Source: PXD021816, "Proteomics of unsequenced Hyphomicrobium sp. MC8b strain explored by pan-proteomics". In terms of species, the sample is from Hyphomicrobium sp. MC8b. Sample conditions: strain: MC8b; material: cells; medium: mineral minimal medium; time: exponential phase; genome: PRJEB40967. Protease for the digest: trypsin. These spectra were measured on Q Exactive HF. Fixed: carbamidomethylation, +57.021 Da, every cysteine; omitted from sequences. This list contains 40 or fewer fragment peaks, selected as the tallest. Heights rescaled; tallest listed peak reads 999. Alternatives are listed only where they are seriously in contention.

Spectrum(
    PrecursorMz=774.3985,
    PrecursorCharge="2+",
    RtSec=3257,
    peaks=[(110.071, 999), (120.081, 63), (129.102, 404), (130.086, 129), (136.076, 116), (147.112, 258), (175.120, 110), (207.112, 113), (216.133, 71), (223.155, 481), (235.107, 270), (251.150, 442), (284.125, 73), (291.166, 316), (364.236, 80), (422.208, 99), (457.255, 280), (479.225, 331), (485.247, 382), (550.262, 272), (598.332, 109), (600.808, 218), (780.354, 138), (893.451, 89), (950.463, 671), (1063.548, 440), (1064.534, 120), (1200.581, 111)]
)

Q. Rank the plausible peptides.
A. YALHLGLTEAGMGSK
Estimated confidence: 99%

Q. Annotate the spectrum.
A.
110.071	Imm-H
129.102	y1-H2O
130.086	y1-NH3
136.076	Imm-Y
147.112	y1
207.112	a2
216.133	y2-H2O
223.155	internal LH-CO
235.107	b2
251.150	internal LH
291.166	y3
364.236	internal LHL
422.208	y4
457.255	a4
479.225	y5
485.247	b4
550.262	y6
598.332	b5
600.808	y12(2+)
780.354	y8
893.451	y9
950.463	y10
1063.548	y11
1200.581	y12

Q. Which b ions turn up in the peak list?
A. b2, b4 and b5.

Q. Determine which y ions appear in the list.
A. y1, y3, y4, y5, y6, y8, y9, y10, y11 and y12.